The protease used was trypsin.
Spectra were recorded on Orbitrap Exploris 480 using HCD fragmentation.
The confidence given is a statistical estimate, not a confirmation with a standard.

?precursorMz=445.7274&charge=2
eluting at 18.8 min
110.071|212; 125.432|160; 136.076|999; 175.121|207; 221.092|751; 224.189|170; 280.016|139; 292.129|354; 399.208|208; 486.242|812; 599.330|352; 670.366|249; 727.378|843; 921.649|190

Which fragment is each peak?
175.121 y1
399.208 y3
486.242 y4
599.330 y5
670.366 y6
727.378 y7
221.092 b2
292.129 b3
110.071 imm(H)
136.076 imm(Y)

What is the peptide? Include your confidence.
YGAISSHR 0.99